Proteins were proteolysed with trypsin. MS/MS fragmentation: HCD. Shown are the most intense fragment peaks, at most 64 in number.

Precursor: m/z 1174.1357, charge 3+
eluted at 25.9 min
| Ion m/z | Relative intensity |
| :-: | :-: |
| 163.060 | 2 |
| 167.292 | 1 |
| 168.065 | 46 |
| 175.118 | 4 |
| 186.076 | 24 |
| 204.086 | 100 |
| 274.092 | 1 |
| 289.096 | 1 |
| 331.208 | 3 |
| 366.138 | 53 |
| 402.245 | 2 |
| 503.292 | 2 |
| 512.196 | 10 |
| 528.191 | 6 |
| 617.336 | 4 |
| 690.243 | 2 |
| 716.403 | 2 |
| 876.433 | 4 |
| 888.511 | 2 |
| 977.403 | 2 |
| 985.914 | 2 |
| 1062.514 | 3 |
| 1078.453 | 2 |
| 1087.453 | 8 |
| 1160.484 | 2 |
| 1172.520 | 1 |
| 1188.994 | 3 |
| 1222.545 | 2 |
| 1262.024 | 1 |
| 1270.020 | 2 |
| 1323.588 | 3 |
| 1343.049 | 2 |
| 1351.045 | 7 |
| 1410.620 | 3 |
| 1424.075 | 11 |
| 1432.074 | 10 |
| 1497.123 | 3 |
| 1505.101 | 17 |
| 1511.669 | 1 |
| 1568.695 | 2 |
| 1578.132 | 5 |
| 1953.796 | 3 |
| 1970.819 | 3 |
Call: QC(cam)N(HexNAc3Hex5Fuc1)GTATC(cam)WC(cam)VNTAGVR [fairly confident, 90%]
Monoisotopic mass: 3519.3845 Da | Bond coverage: 11 of 16 | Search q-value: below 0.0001 | Measured neutral mass: 3519.385 Da
Fragment annotation: 175.118 (y1), 331.208 (y3), 402.245 (y4), 503.292 (y5), 617.336 (y6), 716.403 (y7), 876.433 (y8), 1062.514 (y9), 1222.545 (y10), 1323.588 (y11), 289.096 (b2), 168.065 (ox HexNAc-2H2O), 186.076 (ox HexNAc-H2O), 204.086 (ox HexNAc), 366.138 (ox HexHexNAc), 512.196 (ox HexHexNAcFuc), 528.191 (ox Hex2HexNAc), 1262.024 (Y3²⁺), 1343.049 (Y4²⁺), 1424.075 (Y5²⁺)